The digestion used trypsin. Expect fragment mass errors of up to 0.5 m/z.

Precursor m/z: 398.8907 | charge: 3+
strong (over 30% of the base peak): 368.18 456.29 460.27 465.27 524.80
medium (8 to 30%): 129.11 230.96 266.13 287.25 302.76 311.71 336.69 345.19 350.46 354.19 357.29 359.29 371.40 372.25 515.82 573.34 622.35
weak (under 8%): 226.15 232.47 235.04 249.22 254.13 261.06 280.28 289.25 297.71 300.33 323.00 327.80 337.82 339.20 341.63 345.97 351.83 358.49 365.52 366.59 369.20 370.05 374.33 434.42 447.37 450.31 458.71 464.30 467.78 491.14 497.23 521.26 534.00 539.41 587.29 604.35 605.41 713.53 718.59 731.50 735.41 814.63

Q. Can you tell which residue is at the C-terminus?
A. Residue: lysine (K).

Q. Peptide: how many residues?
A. 11 residues long.

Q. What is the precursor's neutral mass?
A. By the relation M = (m/z − 1.00728) × 3, M is 1193.650 Da.

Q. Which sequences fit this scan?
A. KHPTGTIAQNK
Probability: 0.99

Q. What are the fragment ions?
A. {"460.27": "y4", "230.96": "y4++", "573.34": "y5", "287.25": "y5++", "731.50": "y7", "465.27": "y9++", "266.13": "b2", "464.30": "b4", "521.26": "b5", "622.35": "b6", "311.71": "b6++", "735.41": "b7", "368.18": "b7++", "467.78": "b9++", "524.80": "b10++", "129.11": "y1-H2O", "372.25": "y3-NH3", "357.29": "y7-H2O++", "456.29": "y9-H2O++", "345.19": "b3-H2O", "604.35": "b6-H2O", "302.76": "b6-H2O++", "359.29": "b7-H2O++", "515.82": "b10-H2O++", "350.46": "b10+++ or y10-H2O+++"}

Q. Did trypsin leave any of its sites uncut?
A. Count: 1. Location: after K1.